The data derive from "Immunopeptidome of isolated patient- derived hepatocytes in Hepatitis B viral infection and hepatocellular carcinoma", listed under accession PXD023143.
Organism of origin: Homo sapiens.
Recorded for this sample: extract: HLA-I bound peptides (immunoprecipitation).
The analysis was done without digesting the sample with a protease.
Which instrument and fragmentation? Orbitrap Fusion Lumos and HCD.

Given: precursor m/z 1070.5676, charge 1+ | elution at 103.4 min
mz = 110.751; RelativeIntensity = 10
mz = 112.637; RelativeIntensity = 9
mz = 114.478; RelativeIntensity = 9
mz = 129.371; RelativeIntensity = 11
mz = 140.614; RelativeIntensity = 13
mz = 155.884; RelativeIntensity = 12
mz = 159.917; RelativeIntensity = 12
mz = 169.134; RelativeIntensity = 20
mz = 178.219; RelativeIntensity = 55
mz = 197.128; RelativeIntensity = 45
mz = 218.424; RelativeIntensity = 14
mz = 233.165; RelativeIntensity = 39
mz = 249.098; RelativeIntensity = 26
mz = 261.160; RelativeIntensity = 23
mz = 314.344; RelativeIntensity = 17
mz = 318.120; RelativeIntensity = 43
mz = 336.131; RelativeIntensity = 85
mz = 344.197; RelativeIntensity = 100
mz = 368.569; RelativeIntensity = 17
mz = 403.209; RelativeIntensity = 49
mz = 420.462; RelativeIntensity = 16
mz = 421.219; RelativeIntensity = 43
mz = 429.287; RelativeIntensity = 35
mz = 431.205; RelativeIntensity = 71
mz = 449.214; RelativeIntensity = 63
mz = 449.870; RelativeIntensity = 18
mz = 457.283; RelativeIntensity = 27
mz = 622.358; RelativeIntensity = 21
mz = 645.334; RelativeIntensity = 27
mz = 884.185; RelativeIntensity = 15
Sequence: (pyro)-QHSIPVFIF 0.99
PTMs: cyclisation to pyroglutamate on the N-terminus
Calculated mass: 1069.5597 Da
Error: +0.6 ppm
Protein match: Cytosolic 5'-nucleotidase 3A (NT5C3A, Q9H0P0)
Position in protein: 194-202
Observed mass: 1069.560 Da
Stretches of unproven order: Q1-H2, P5-V6, F7-F9
Fragment ions: 622.358 -> y5, 249.098 -> b2, 336.131 -> b3, 449.214 -> b4, 645.334 -> b6, 261.160 -> y2-H2O, 431.205 -> b4-H2O, 421.219 -> a4, 344.197 -> PVF internal, 457.283 -> IPVF internal